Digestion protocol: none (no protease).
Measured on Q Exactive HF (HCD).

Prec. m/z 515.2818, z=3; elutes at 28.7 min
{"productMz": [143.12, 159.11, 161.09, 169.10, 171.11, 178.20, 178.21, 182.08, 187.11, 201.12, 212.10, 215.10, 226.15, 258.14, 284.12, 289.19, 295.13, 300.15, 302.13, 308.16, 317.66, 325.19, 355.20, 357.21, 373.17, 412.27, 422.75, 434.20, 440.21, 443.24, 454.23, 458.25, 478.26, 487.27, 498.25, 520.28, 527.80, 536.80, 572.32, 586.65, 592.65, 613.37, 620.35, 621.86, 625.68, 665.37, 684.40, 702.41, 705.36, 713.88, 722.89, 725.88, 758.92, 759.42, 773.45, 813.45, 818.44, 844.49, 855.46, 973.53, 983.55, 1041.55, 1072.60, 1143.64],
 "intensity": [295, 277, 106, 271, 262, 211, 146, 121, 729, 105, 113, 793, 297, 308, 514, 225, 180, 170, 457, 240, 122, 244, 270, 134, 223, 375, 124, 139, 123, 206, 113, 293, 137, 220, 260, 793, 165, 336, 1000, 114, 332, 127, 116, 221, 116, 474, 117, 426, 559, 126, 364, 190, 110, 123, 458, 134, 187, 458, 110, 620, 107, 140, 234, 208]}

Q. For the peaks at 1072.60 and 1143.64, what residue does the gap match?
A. For a gap of 71.04, the match is alanine (A), with residue mass 71.04.

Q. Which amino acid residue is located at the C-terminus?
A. Residue: alanine (A).

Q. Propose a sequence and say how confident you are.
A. VDSVAVEAAGEKVKAA (high)

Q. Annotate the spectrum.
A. 143.12 = VA-CO internal, 161.09 = y2, 171.11 = VA internal, 187.11 = a2, 215.10 = b2, 258.14 = EK internal, 284.12 = b3-H2O, 289.19 = y3, 300.15 = AVE internal, 302.13 = b3, 357.21 = EKV internal, 373.17 = DSVA internal, 422.75 = y9++, 454.23 = b5-H2O, 478.26 = y10-H2O++, 487.27 = y10++, 527.80 = y11-H2O++, 536.80 = y11++, 572.32 = y12++, 621.86 = y13++, 665.37 = y14++, 684.40 = y7-H2O, 702.41 = y7, 713.88 = y15-H2O++, 722.89 = y15++, 773.45 = y8, 844.49 = y9, 973.53 = y10, 1072.60 = y11, 1143.64 = y12

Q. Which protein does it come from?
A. Rhodanese domain-containing protein (LOC112273511, A0A2K1IV25), residues 383 to 398.

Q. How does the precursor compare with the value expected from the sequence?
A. -1.1 ppm, based on a calculated m/z of 515.2824.

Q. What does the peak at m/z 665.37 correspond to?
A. m/z 665.37 corresponds to y14++, i.e. the last 14 residues (SVAVEAAGEKVKAA), charge 2+.

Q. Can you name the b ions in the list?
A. b2 and b3.